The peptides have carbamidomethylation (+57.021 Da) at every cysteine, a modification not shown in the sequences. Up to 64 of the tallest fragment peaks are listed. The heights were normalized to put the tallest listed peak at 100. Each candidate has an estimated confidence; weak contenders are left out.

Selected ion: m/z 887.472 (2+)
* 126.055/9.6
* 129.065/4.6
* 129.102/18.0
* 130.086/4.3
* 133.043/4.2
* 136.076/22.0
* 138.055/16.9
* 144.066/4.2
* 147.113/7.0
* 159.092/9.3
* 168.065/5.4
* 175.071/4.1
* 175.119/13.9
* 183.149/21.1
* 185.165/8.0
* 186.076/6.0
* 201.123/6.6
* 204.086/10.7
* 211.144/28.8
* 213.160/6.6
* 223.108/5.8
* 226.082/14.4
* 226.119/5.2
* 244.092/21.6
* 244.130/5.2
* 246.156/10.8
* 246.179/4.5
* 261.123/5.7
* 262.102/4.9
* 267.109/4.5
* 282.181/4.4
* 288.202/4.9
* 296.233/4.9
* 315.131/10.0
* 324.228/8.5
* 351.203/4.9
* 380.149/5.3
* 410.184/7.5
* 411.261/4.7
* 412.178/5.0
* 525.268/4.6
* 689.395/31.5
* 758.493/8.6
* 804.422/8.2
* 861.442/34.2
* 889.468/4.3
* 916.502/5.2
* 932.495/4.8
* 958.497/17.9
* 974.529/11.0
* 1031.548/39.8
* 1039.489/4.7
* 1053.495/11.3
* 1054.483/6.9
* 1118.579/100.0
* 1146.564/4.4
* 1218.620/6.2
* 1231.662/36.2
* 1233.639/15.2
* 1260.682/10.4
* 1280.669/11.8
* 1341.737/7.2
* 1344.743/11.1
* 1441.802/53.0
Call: SSSAPLISGLGDSSQVLR
Confidence in the match: confident, 99%
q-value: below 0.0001
Source protein: Uncharacterized protein (PABIR3, A0AC11E6K8)
Measured neutral mass: 1772.929 Da
Peaks accounted for:
* 126.055/9.6 = unknown
* 129.065/4.6 = unknown
* 129.102/18.0 = unknown
* 130.086/4.3 = unknown
* 133.043/4.2 = unknown
* 136.076/22.0 = unknown
* 138.055/16.9 = unknown
* 144.066/4.2 = unknown
* 147.113/7.0 = unknown
* 159.092/9.3 = unknown
* 168.065/5.4 = unknown
* 175.071/4.1 = b2
* 175.119/13.9 = y1
* 183.149/21.1 = PL-CO internal
* 185.165/8.0 = VL-CO internal
* 186.076/6.0 = unknown
* 201.123/6.6 = IS internal
* 204.086/10.7 = unknown
* 211.144/28.8 = PL internal
* 213.160/6.6 = VL internal
* 223.108/5.8 = unknown
* 226.082/14.4 = unknown
* 226.119/5.2 = unknown
* 244.092/21.6 = b3-H2O
* 244.130/5.2 = unknown
* 246.156/10.8 = unknown
* 246.179/4.5 = unknown
* 261.123/5.7 = unknown
* 262.102/4.9 = b3
* 267.109/4.5 = unknown
* 282.181/4.4 = APL internal
* 288.202/4.9 = y2
* 296.233/4.9 = unknown
* 315.131/10.0 = b4-H2O
* 324.228/8.5 = PLI internal
* 351.203/4.9 = unknown
* 380.149/5.3 = unknown
* 410.184/7.5 = unknown
* 411.261/4.7 = PLIS internal
* 412.178/5.0 = unknown
* 525.268/4.6 = b6-H2O
* 689.395/31.5 = y6
* 758.493/8.6 = unknown
* 804.422/8.2 = y7
* 861.442/34.2 = y8
* 889.468/4.3 = unknown
* 916.502/5.2 = unknown
* 932.495/4.8 = unknown
* 958.497/17.9 = unknown
* 974.529/11.0 = y9
* 1031.548/39.8 = y10
* 1039.489/4.7 = unknown
* 1053.495/11.3 = unknown
* 1054.483/6.9 = unknown
* 1118.579/100.0 = y11
* 1146.564/4.4 = unknown
* 1218.620/6.2 = unknown
* 1231.662/36.2 = y12
* 1233.639/15.2 = unknown
* 1260.682/10.4 = unknown
* 1280.669/11.8 = unknown
* 1341.737/7.2 = unknown
* 1344.743/11.1 = y13
* 1441.802/53.0 = y14

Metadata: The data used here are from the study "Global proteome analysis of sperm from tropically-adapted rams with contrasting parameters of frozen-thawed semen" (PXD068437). Origin (species): Ovis aries. Label-free shotgun proteomics of sperm from tropically adapted hair rams classified as high or low semen freezability based on the loss of post-thaw motility. Each ram contributed two pooled sperm samples, from odd- and even-numbered collection days, each run in technical duplicate. The aim was to find proteins linked to sperm cryotolerance. Digestion enzyme: trypsin. Instrument = Q Exactive Plus.